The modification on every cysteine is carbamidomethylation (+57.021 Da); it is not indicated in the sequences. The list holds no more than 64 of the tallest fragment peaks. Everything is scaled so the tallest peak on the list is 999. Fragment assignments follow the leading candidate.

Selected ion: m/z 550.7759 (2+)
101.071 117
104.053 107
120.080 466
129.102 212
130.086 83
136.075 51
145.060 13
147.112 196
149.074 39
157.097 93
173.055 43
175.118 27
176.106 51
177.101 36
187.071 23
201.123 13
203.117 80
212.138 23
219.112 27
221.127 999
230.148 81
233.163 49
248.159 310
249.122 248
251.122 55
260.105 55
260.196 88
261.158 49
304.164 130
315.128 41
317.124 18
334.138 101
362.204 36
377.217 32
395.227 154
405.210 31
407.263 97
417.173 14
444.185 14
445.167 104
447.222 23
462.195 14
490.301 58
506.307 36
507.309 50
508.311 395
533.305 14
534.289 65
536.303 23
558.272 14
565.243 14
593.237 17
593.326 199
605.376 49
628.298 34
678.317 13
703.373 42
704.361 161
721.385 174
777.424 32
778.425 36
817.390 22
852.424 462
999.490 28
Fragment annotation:
- 147.112: y1 +K
- 260.196: y2 +L
- 407.263: y3 +F
- 536.303: y4 +E
- 593.326: y5 +G
- 721.385: y6 +Q
- 852.424: y7 +M
- 999.490: y8 +F
- 249.122: b2 +TF
- 565.243: b5 +MQG
- 129.102: y1-H2O
- 130.086: y1-NH3
- 703.373: y6-H2O
- 704.361: y6-NH3
- 221.127: a2
- 187.071: internal GE
- 233.163: internal FL-CO
- 260.105: internal MQ
- 261.158: internal FL
- 315.128: internal QGE
- 317.124: internal MQG
- 334.138: internal GEF
- 447.222: internal GEFL
- 462.195: internal QGEF
- 101.071: immonium Q
- 104.053: immonium M
- 120.080: immonium F
Assignment: TFMQGEFLK
Match confidence: almost certain
Modifications: none; Formula: C51H77N11O14S; Monoisotopic mass: 1099.5372 Da; Precursor mass error: +0.0 ppm; Matched intensity: 64%; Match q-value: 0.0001; Protein: Protein SLFN14 (SLFN14, P0C7P3); Species: Homo sapiens; Measured neutral mass: 1099.537 Da

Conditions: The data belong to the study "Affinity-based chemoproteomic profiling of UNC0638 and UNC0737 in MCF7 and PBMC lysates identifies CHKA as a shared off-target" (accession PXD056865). Taxonomy: Homo sapiens. Digestion enzyme: trypsin. Measurements were performed with Q Exactive as the instrument. Note that fragments of known charge are reported as if singly charged.